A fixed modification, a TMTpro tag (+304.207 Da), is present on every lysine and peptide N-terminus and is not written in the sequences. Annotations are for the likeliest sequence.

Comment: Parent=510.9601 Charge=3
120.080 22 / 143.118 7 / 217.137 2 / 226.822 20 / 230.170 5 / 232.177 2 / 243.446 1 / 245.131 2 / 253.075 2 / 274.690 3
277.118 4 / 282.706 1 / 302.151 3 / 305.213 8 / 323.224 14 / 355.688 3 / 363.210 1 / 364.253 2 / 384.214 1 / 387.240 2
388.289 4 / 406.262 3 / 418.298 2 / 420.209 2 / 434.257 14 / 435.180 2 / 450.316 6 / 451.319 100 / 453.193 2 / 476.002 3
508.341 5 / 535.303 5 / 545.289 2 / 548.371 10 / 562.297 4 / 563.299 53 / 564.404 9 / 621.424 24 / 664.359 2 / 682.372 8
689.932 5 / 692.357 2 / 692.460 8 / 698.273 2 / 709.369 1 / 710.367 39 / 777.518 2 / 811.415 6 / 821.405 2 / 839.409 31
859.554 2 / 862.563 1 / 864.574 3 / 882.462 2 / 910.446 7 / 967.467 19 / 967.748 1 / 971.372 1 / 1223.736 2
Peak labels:
y1: 451.319
y2: 564.404
y2^2+: 282.706
y3: 621.424
y4: 692.460
b1: 434.257
b2: 563.299
b3: 710.367
b4: 839.409
b5: 910.446
b6: 967.467
b2-H2O: 545.289
b3-H2O: 692.357
b4-H2O: 821.405
a1: 406.262
a2: 535.303
a3: 682.372
a4: 811.415
internal EF: 277.118
imm F: 120.080
tag ion: 305.213
Leading candidate: EEFEAGIK
Est. probability: 99%
Runners-up: n/a
Error: -0.1 ppm
Neutral mass: 1529.858 Da
Residues the ladder does not order: none

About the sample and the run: Peptides were generated by digestion with trypsin. The data come from Orbitrap Fusion Lumos.